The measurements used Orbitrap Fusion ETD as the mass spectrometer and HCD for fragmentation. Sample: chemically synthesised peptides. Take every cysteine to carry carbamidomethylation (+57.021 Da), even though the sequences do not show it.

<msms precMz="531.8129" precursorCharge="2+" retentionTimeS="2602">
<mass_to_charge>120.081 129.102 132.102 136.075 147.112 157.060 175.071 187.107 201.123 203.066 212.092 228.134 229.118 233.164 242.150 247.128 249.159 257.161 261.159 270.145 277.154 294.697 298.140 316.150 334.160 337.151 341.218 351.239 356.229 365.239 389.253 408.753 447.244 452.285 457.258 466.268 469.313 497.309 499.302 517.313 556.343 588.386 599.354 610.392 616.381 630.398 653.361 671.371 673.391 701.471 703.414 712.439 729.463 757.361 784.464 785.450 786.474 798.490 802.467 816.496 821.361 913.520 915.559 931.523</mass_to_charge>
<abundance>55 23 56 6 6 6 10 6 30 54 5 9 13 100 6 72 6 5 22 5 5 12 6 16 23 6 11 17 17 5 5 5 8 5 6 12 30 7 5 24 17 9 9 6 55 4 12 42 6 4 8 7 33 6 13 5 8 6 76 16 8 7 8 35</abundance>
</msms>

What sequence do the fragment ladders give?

Precursor at m/z 531.8129 and 2+, hence neutral mass 1061.611 Da.

Reading from the C-terminal end, the y series starts at water plus a proton (19.018):
y1 132.102: +113.084 = L/I
y2 247.128: +115.026 = D
y3 334.160: +87.032 = S
y4 447.244: +113.084 = L/I
y 802.467: +355.223 = a gap of unknown composition
From the last y ion up to MH+: 260.15 = a gap consistent with F + L/I

With a proton (1.007) as the starting point, the b ladder from the N-terminus reads:
b2 261.159: +260.152 = a gap consistent with F + L/I
b3 389.253: +128.094 = K
b4 517.313: +128.060 = Q
b5 616.381: +99.068 = V
b6 729.463: +113.082 = L/I
b7 816.496: +87.033 = S
b8 931.523: +115.027 = D
Subtract the last b ion from the whole peptide (MH+, less water): 113.08 = L/I

That gives {260.152}KQVLSDL; these steps do not settle the rest. L is written for L/I.

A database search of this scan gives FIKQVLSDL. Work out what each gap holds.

FI weighs 260.152, for the gap of 260.152.
Whole peptide: calculated 1061.612 Da, measured 1061.611.

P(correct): 0.99
Matched peaks: {"immonium F": 120.081, "y1": 132.102, "int. SD-CO": 175.071, "int. LS": 201.123, "int. SD": 203.066, "int. QV": 228.134, "y2-H2O": 229.118, "a2": 233.164, "y2": 247.128, "int. KQ": 257.161, "b2": 261.159, "y3-H2O": 316.150, "y3": 334.160, "int. QVL": 341.218, "b6-H2O++": 356.229, "b6++": 365.239, "b3": 389.253, "b7++": 408.753, "y4": 447.244, "b8-H2O++": 457.258, "b8++": 466.268, "int. IKQV": 469.313, "b4-H2O": 499.302, "b4": 517.313, "a5": 588.386, "b5-NH3": 599.354, "b5": 616.381, "a6": 701.471, "b6-NH3": 712.439, "b6": 729.463, "b7-H2O": 798.490, "y7": 802.467, "b7": 816.496, "b8-H2O": 913.520, "b8": 931.523}